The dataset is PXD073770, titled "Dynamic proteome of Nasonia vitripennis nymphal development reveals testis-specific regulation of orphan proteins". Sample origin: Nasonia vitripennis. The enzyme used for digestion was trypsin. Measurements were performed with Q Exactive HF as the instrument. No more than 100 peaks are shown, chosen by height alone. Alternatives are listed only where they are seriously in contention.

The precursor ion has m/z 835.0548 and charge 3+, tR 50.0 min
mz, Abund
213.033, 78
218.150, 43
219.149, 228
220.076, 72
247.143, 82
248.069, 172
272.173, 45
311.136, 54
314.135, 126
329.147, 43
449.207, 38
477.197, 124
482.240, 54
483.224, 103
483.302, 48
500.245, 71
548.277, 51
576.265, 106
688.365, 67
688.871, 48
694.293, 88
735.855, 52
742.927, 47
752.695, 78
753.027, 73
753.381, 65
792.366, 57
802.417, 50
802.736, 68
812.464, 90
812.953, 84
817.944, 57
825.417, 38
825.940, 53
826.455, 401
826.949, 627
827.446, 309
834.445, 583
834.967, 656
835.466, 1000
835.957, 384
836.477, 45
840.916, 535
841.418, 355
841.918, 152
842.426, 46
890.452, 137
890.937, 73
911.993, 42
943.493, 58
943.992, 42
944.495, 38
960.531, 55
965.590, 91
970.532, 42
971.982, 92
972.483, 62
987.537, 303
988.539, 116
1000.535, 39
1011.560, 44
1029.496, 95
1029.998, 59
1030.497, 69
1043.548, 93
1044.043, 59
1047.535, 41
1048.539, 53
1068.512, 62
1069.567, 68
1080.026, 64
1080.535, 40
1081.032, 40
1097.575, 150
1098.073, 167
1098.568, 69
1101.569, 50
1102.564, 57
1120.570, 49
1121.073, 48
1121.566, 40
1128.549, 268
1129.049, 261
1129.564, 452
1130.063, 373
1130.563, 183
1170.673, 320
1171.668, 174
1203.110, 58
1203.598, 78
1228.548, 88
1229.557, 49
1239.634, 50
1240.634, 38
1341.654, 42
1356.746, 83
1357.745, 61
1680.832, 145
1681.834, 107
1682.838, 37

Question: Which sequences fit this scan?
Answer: SC(+57.02)PTDYVPIC(+57.02)AHDPANASFKPR (confidence 99%)

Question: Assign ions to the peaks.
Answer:
ion	m/z
y2	272.173
y9	987.537
y10	1102.564
y11	1239.634
y13^2+	735.855
y15	1680.832
y15^2+	840.916
y16^2+	890.452
y17^2+	971.982
y18^2+	1029.496
y19^2+	1080.026
y20^2+	1128.549
b2	248.069
y7-NH3	802.417
a2	220.076
int PTD	314.135
int PTDY	477.197
int PTDYV	576.265
y15^2+ isotope	841.418
y15^2+ 2nd isotope	841.918
y15^2+ 3rd isotope	842.426
y17^2+ isotope	972.483
y9 isotope	988.539
y18^2+ isotope	1029.998
y18^2+ 2nd isotope	1030.497
y19^2+ isotope	1080.535
y19^2+ 2nd isotope	1081.032
y20^2+ isotope	1129.049
y11 isotope	1240.634
y15 isotope	1681.834
y15 2nd isotope	1682.838